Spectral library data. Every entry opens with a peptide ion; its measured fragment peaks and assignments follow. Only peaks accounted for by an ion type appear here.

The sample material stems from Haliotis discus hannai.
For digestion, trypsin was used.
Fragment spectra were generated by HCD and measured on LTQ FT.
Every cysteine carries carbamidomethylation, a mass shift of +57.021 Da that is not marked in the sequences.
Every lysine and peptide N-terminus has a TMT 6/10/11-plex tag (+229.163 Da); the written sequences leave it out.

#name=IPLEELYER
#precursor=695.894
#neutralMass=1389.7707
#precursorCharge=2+
mz = 136.076 intensity = 958 ion = immonium Y
mz = 158.092 intensity = 320 ion = y1-NH3+
mz = 175.119 intensity = 2072 ion = y1+
mz = 183.149 intensity = 621 ion = PL-CO internal
mz = 211.144 intensity = 431 ion = PL internal
mz = 230.170 intensity = 10000 ion = cleaved tag
mz = 243.134 intensity = 207 ion = LE internal
mz = 259.092 intensity = 191 ion = EE internal
mz = 265.118 intensity = 188 ion = YE-CO internal
mz = 287.135 intensity = 209 ion = y2-NH3+
mz = 293.113 intensity = 222 ion = YE internal
mz = 304.161 intensity = 223 ion = y2+
mz = 315.259 intensity = 3865 ion = a1+
mz = 340.186 intensity = 684 ion = PLE internal
mz = 343.254 intensity = 3647 ion = b1+
mz = 354.165 intensity = 140 ion = LEE-H2O internal
mz = 372.176 intensity = 216 ion = LEE internal
mz = 450.197 intensity = 270 ion = y3-NH3+
mz = 467.225 intensity = 223 ion = y3+
mz = 469.229 intensity = 1009 ion = PLEE internal
mz = 553.390 intensity = 323 ion = b3+
mz = 580.308 intensity = 1013 ion = y4+
mz = 582.313 intensity = 454 ion = PLEEL internal
mz = 682.433 intensity = 541 ion = b4+
mz = 709.351 intensity = 751 ion = y5+
mz = 745.376 intensity = 139 ion = PLEELY internal
mz = 783.480 intensity = 154 ion = a5+
mz = 811.475 intensity = 1143 ion = b5+
mz = 838.393 intensity = 346 ion = y6+
mz = 924.559 intensity = 533 ion = b6+
mz = 951.476 intensity = 296 ion = y7+
mz = 1031.505 intensity = 227 ion = y8-NH3+
mz = 1048.530 intensity = 4897 ion = y8+
mz = 1087.624 intensity = 138 ion = b7+
$$$$
Reliability: 99%

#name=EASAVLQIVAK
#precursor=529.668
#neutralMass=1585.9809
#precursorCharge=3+
mz = 214.154 intensity = 486 ion = LQ-CO internal
mz = 230.170 intensity = 7178 ion = cleaved tag
mz = 242.150 intensity = 1534 ion = LQ internal
mz = 359.212 intensity = 859 ion = b1+
mz = 376.275 intensity = 7017 ion = y1+
mz = 430.249 intensity = 537 ion = b2+
mz = 447.312 intensity = 9419 ion = y2+
mz = 517.282 intensity = 1776 ion = b3+
mz = 546.381 intensity = 6323 ion = y3+
mz = 560.323 intensity = 1078 ion = a4+
mz = 570.308 intensity = 778 ion = b4-H2O+
mz = 588.318 intensity = 8169 ion = b4+
mz = 659.391 intensity = 941 ion = a5+
mz = 659.464 intensity = 2092 ion = y4+
mz = 687.387 intensity = 10000 ion = b5+
mz = 770.496 intensity = 420 ion = y5-NH3+
mz = 787.521 intensity = 368 ion = y5+
mz = 800.471 intensity = 2812 ion = b6+
mz = 928.528 intensity = 1646 ion = b7+
$$$$
Reliability: 99%

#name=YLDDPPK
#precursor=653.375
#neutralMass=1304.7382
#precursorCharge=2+
mz = 136.076 intensity = 210 ion = immonium Y
mz = 230.170 intensity = 10000 ion = cleaved tag
mz = 359.249 intensity = 320 ion = y1-NH3+
mz = 365.238 intensity = 1482 ion = a1+
mz = 376.275 intensity = 9526 ion = y1+
mz = 393.233 intensity = 2505 ion = b1+
mz = 473.328 intensity = 3389 ion = y2+
mz = 478.322 intensity = 374 ion = a2+
mz = 506.317 intensity = 716 ion = b2+
mz = 552.370 intensity = 689 ion = y3-H2O+
mz = 570.381 intensity = 9111 ion = y3+
mz = 621.343 intensity = 2739 ion = b3+
mz = 718.361 intensity = 199 ion = b4-H2O+
mz = 736.370 intensity = 8066 ion = b4+
$$$$
Reliability: 98%